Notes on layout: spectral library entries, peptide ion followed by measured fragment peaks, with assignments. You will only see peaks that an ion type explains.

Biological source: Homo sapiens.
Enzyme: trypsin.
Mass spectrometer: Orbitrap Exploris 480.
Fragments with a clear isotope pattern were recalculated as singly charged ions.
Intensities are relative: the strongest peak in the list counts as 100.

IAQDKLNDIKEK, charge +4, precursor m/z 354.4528
- 147.1128,22 "y1"
- 157.1337,20 "a2"
- 185.1284,12 "b2"
- 200.1029,36 "AQ internal"
- 244.1289,12 "DK internal"
- 258.1446,47 "y2-H2O"
- 259.1707,100 "y4++"
- 276.1551,37 "y2"
- 343.1615,11 "LND internal"
- 386.2402,11 "y3-H2O"
- 404.2502,69 "y3"
- 410.8953,8 "y10+++"
- 430.2476,10 "y7++"
- 434.5735,95 "y11+++"
- 494.2960,18 "y8++"
- 517.3338,18 "y4"
- 543.2949,15 "y9-NH3++"
- 551.8090,80 "y9++"
- 556.3089,8 "b5"
- 606.8331,25 "y10-H2O++"
- 607.3265,84 "y10-NH3++"
- 615.8387,16 "y10++"
- 632.3610,10 "y5"
- 746.4042,33 "y6"
- 859.4885,28 "y7"
P(correct): 99%

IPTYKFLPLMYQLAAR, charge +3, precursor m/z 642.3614
- 175.1189,38 "y1"
- 181.0972,11 "PT-H2O internal"
- 183.1492,35 "a2"
- 199.1080,8 "PT internal"
- 211.1440,27 "b2"
- 246.1557,8 "y2"
- 292.1298,13 "YQ internal"
- 317.1933,29 "y3"
- 430.2771,51 "y4"
- 480.7812,14 "b8++"
- 490.2661,14 "PTYK internal"
- 531.7941,8 "y9++"
- 541.3091,47 "y5-NH3"
- 558.3354,58 "y5"
- 637.3328,11 "PTYKF internal"
- 721.3986,100 "y6"
- 750.4189,26 "b6"
- 852.4393,62 "y7"
- 863.5022,16 "b7"
- 960.5565,12 "b8"
- 965.5232,19 "y8"
- 1062.5767,54 "y9"
- 1073.6375,10 "b9"
- 1175.6624,9 "y10"
- 1322.7271,12 "y11"
P(correct): 99%